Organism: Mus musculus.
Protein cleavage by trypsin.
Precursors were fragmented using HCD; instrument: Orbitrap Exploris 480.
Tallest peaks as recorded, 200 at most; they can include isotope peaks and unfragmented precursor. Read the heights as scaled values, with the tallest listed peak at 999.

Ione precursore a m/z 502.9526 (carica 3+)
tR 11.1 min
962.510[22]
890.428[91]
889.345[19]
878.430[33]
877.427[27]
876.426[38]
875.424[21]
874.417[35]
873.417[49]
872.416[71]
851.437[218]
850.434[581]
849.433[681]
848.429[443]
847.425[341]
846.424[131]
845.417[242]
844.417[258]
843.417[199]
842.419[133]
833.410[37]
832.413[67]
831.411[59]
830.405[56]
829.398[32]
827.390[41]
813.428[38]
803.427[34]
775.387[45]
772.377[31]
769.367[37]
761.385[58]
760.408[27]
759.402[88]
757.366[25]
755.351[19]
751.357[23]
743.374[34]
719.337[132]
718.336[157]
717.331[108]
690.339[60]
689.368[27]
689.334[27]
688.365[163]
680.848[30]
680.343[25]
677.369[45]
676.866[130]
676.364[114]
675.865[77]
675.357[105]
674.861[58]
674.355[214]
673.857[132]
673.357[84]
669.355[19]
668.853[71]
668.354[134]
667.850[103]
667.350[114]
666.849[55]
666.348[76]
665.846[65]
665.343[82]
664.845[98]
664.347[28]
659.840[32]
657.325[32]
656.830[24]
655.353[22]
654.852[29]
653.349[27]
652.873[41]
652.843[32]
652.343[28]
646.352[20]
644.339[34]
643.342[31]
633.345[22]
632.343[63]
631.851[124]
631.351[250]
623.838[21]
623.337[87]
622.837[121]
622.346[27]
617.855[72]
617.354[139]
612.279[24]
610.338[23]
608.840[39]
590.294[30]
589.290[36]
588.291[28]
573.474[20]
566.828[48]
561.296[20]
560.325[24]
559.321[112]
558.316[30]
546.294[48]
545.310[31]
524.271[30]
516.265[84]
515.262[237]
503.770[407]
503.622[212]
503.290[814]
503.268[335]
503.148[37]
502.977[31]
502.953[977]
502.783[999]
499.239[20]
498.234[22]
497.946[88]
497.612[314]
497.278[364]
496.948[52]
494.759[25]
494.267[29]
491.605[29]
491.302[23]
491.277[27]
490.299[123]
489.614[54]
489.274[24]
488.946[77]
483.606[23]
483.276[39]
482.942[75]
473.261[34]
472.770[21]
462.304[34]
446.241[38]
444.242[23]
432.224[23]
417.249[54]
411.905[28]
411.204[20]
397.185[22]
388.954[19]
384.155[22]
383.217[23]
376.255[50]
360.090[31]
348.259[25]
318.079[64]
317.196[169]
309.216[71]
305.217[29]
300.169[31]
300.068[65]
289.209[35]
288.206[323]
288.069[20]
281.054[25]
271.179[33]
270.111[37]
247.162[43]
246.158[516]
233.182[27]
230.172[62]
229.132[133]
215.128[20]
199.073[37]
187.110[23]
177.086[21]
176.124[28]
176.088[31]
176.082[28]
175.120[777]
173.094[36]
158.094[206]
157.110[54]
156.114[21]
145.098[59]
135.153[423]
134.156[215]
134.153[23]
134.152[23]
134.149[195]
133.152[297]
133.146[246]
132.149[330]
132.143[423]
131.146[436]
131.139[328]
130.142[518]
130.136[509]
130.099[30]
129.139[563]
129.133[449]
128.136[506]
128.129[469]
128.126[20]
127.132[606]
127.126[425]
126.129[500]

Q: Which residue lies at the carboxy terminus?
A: Arginine (R).

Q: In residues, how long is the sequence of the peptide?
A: Residue count: 10.

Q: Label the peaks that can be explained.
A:
- 175.12: y1 +R
- 246.16: y2 +A
- 432.22: y4 +GE
- 545.31: y5 +L
- 632.34: y6 +S
- 761.39: y7 +E
- 890.43: y8 +E
- 309.22: b2 2+ +[+304.2071]-RR
- 566.83: b7 2+
- 631.35: b8 2+ +E
- 157.11: y1-H2O
- 158.09: y1-NH3
- 229.13: y2-NH3
- 743.37: y7-H2O
- 872.42: y8-H2O
- 515.26: y9-NH3 2+
- 472.77: b5-H2O 2+
- 473.26: b5-NH3 2+
- 558.32: b7-NH3 2+
- 622.35: b8-H2O 2+
- 622.84: b8-NH3 2+
- 496.95: precursor-H2O 3+
- 497.28: precursor-NH3 3+
- 502.95: precursor 3+
- 305.22: intact tag
- 126.13: reporter ion
- 127.13: reporter ion
- 127.13: reporter ion
- 128.13: reporter ion
- 128.13: reporter ion
- 128.14: reporter ion
- 129.13: reporter ion
- 129.14: reporter ion
- 130.14: reporter ion
- 130.14: reporter ion
- 131.14: reporter ion
- 131.15: reporter ion
- 132.14: reporter ion
- 132.15: reporter ion
- 133.15: reporter ion
- 133.15: reporter ion
- 134.15: reporter ion
- 134.15: reporter ion
- 134.15: reporter ion
- 134.16: reporter ion
- 135.15: reporter ion
- 176.12: y1 M+1
- 247.16: y2 M+1
- 497.61: precursor-NH3 3+ M+1
- 497.95: precursor-NH3 3+ M+2
- 623.34: b8-NH3 2+ M+1
- 623.84: b8-NH3 2+ M+2
- 631.85: b8 2+ M+1
- 633.35: y6 M+1
- 873.42: y8-H2O M+1
- 874.42: y8-H2O M+2
- 875.42: y8-H2O M+3

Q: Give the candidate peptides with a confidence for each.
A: [+304.2071]-RREESLGEAR (99%)

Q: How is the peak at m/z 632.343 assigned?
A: Ion y6 is the peak at m/z 632.343: the last 6 residues (SLGEAR), charge 1+.

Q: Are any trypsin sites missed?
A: Count: 2. Location: after R1 and R2.